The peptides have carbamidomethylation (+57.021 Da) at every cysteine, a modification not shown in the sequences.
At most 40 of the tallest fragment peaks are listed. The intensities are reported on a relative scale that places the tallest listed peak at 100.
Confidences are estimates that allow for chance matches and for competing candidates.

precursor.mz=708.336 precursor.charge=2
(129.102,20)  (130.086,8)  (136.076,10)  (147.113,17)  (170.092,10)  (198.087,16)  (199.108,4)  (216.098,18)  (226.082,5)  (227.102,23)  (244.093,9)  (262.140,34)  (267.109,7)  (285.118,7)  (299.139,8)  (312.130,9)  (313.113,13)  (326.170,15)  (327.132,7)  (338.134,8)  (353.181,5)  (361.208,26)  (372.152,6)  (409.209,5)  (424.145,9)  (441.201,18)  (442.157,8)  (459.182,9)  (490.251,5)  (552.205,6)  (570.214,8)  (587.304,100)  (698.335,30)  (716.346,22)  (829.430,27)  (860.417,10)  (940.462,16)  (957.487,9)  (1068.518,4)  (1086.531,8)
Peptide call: GGTNEQIEPEVDK
Confidence: 0.99
Modified residues: none
Chemical formula: C58H94N16O25
Calculated mass: 1414.6576 Da
Backbone bonds with an ion: 10 of 12
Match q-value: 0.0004
Precursor neutral mass: 1414.657 Da
Ions assigned:
- 129.102: y1-H2O
- 130.086: y1-NH3
- 147.113: y1
- 198.087: b3-H2O
- 199.108: internal EP-CO
- 216.098: b3
- 226.082: internal NE-H2O
- 227.102: internal EP
- 244.093: internal NE
- 262.140: y2
- 312.130: b4-H2O
- 313.113: b4-NH3
- 326.170: internal PEV
- 361.208: y3
- 372.152: internal NEQ
- 441.201: internal PEVD
- 442.157: b5-NH3
- 459.182: b5
- 490.251: y4
- 570.214: b6-NH3
- 587.304: y5
- 698.335: y6-H2O
- 716.346: y6
- 829.430: y7
- 940.462: y8-NH3
- 957.487: y8
- 1068.518: y9-H2O
- 1086.531: y9

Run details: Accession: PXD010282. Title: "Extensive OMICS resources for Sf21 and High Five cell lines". Species listed for the study: Spodoptera frugiperda and Trichoplusia ni. Conditions of this sample: strain: Sf21; material: cells; extract: tryptic peptides, high pH reversed-phase prefractionated; method: MaxQuant Andromeda peak list, HCD FTMS. The digest was prepared with trypsin. The software merged each recognised isotope cluster into one peak at charge 1.